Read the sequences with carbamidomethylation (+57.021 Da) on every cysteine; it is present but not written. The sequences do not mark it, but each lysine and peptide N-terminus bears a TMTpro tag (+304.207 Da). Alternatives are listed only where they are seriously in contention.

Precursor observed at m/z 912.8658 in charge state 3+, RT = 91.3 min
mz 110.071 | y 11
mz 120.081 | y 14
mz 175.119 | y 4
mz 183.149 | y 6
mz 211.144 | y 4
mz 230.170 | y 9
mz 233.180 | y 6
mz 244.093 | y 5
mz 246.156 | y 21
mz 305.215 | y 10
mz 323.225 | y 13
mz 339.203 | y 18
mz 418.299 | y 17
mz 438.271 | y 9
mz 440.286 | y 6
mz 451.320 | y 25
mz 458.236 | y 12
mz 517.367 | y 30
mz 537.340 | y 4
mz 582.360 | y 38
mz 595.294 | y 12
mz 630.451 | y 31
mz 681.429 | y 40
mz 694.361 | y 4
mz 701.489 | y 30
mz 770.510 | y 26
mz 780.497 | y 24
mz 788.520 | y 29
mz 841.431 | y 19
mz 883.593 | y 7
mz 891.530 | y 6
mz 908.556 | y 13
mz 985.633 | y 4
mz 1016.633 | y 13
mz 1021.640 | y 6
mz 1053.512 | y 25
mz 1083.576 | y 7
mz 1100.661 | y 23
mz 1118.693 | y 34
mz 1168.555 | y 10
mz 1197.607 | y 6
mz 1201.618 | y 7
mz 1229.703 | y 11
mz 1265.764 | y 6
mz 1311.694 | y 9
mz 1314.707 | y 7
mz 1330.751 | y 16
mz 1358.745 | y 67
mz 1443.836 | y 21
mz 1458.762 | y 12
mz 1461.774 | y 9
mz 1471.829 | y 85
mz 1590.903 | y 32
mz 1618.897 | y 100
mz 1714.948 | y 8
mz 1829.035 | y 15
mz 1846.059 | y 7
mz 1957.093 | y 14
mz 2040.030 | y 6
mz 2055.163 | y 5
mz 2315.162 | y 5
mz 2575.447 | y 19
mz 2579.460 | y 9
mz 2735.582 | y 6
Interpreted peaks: imm(F) 120.081; internal PL-CO 183.149; internal PL 211.144; whole tag 305.215; internal PLQ 339.203; internal PLQV 438.271; internal LQVV 440.286; y1 451.320; internal PLQVV 537.340; y2 582.360; y3 681.429; y4 780.497; y5-NH3 891.530; y5 908.556; b3 985.633; y6 1021.640; b4 1100.661; y7 1118.693; b5 1229.703; y8 1265.764; a6 1330.751; b6 1358.745; a7 1443.836; b7 1471.829; a8 1590.903; b8 1618.897; b10 1829.035; b11 1957.093
Top candidate: TFKDEELFPLQVVMK (confidence 99%)
Modified residues: only the fixed ones; Elemental formula: C109[13C]21H209N21[15N]6O33S; Calculated mass: 2735.5753 Da; Error: +0.1 ppm; Matched intensity: 59%; Cleavages seen: 12 of 14; Precursor neutral mass: 2735.576 Da; Residues the ladder does not order: T1-K3

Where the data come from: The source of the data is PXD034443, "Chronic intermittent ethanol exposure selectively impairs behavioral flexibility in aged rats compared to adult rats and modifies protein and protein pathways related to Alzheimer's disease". Species: Rattus norvegicus. Sample details: material: hippocampus; time: aged (70 weeks old at start); tmt mix: ethanol gavage and water gavage rats; fraction: 12. Protease: trypsin. Measured on Q Exactive HF.